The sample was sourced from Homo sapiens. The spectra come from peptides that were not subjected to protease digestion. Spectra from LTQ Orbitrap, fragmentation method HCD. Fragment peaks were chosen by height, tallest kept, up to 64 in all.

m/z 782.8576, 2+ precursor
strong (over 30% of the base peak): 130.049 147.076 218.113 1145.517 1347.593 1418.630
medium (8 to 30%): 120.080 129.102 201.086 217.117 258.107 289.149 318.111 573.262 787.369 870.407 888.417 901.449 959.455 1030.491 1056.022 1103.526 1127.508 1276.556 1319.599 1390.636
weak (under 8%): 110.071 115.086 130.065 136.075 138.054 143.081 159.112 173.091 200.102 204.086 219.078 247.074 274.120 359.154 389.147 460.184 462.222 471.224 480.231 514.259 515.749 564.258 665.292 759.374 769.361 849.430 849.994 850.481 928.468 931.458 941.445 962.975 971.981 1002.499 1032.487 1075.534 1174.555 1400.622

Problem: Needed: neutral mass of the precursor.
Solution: The expression (m/z − 1.00728) × 2 evaluates to 1563.701 Da.

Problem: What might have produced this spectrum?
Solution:
- EDLRSWTAADMAAQ	firm

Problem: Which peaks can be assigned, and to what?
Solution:
ion	m/z
b10	1145.517
y1	147.076
y2	218.113
b12	1347.593
y1-NH3	130.049
b13	1418.630
a12	1319.599
a13	1390.636
b10++	573.262
b11	1276.556
b9	1030.491
y2-NH3	201.086
b8	959.455
b7	888.417
int ADM	318.111
b7-H2O	870.407
b10-H2O	1127.508
int AAD	258.107
y3	289.149
b6	787.369
int AADM	389.147
int TAAD	359.154
b4	514.259
a9	1002.499
b8-H2O++	471.224
b8++	480.231
b12-H2O++	665.292
b8-H2O	941.445
b9++	515.749
int AA-CO	115.086
int DM	247.074
b6-H2O	769.361
a8	931.458
b13-H2O	1400.622
y2-H2O	200.102
b10-H2O++	564.258
int DM-CO	219.078
int AA	143.081
a6	759.374
int TA	173.091
int MAA	274.120

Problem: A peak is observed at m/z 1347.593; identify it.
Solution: You are looking at b12 at m/z 1347.593, which corresponds to the first 12 residues (EDLRSWTAADMA), charge 1+.

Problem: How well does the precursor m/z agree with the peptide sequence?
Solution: Calculated m/z: 782.8567; error: +1.2 ppm.

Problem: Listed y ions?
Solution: y1, y2 and y3.

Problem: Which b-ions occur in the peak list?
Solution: b4, b6, b7, b8, b9, b10, b11, b12 and b13.